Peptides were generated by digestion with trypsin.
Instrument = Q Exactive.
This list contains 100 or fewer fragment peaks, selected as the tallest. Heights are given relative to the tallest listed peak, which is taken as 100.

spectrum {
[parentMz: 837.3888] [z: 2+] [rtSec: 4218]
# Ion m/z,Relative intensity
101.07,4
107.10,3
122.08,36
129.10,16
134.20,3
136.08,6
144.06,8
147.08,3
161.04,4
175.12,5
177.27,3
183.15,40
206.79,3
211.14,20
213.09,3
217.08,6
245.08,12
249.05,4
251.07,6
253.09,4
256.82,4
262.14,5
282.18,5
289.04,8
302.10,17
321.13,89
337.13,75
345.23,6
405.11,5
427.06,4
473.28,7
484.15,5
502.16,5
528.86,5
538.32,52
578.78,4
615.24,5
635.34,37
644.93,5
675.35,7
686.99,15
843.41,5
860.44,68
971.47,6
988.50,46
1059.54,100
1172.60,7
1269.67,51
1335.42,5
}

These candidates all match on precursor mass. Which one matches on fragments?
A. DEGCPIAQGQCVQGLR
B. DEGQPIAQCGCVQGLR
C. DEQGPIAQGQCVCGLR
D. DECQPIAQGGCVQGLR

A, namely DEGCPIAQGQCVQGLR. Matched ions (b and y): 15 for A, 6 for B, 3 for C and 6 for D.

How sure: 0.99
Annotation:
175.12 → y1
345.23 → y3
473.28 → y4
675.35 → y6
860.44 → y8
988.50 → y9
1059.54 → y10
1172.60 → y11
1269.67 → y12
635.34 → y12^2
245.08 → b2
302.10 → b3
405.11 → b4
502.16 → b5
615.24 → b6
843.41 → y8-NH3
971.47 → y9-NH3
484.15 → b5-H2O
217.08 → a2
161.04 → int. GC
183.15 → int. PI-CO
211.14 → int. PI
282.18 → int. PIA
101.07 → Q immonium